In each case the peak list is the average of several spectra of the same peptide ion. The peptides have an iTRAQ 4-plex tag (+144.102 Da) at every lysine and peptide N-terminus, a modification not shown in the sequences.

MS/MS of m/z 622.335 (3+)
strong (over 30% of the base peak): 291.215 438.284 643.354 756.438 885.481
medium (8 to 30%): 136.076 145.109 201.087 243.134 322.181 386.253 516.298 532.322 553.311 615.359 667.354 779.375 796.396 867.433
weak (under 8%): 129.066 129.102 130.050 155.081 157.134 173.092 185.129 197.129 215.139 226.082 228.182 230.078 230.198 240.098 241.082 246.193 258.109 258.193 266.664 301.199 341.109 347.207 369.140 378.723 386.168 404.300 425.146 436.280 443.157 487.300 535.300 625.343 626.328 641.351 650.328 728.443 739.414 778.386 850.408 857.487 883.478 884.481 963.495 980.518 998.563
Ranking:
1. LQEQLELAENDFK | 0.99
Mods: only the fixed ones
Backbone bonds with an ion: 11 of 12
Protein's organism: Plasmodium falciparum
Assigned peaks:
145.109,whole tag
157.134,internal-LA-CO
173.092,internal-AE-CO
185.129,internal-LA
201.087,internal-AE
215.139,internal-LE-CO
230.078,internal-ND
230.198,a1
240.098,internal-QE-H2O
243.134,internal-LE
258.109,internal-QE
258.193,b1
291.215,y1
386.168,internal-QEQ
386.253,b2
438.284,y2
487.300,a3
535.300,y3-H2O
553.311,y3
615.359,a4
625.343,b4-H2O
626.328,b4-NH3
643.354,b4
650.328,y4-NH3
667.354,y4
728.443,a5
739.414,b5-NH3
756.438,b5
778.386,y5-H2O
779.375,y5-NH3
796.396,y5
850.408,y6-NH3
857.487,a6
867.433,y6
885.481,b6
963.495,y7-NH3
980.518,y7
998.563,b7

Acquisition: The sample was sourced from Plasmodium falciparum. The data were collected using HCD fragmentation.